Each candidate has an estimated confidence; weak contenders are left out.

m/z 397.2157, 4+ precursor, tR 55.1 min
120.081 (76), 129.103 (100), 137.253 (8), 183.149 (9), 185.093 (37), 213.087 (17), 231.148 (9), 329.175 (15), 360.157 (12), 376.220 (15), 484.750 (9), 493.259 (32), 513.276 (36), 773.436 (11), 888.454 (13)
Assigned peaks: 376.22 y3 +TQK, 513.28 y4 +H, 773.44 y6 +FI, 888.45 y7 +D, 493.26 y8^2+ +P, 329.18 y8^3+, 213.09 b2 +DP, 129.10 y1-H2O, 484.75 y8-NH3^2+, 185.09 a2, 360.16 internal FPD, 120.08 immonium F
Best hit: DPLKFPDFIHTQK, 0.99
PTMs: none | Molecular formula: C75H112N18O20 | Calculated mass: 1584.8300 Da | Intensity explained: 94% | Backbone bonds with an ion: 6 of 12 | Protein match: Catalase (katA, P0A327) | Observed mass: 1584.834 Da | Residues the ladder does not order: D1-P2, L3-F5, F8-I9, T11-K13

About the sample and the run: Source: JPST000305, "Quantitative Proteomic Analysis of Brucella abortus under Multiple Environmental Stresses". The material is from Brucella abortus. The sample: strain: 104-M; material: cells. The proteins underwent trypsin digestion. The mass spectrometer used for acquisition was Q Exactive.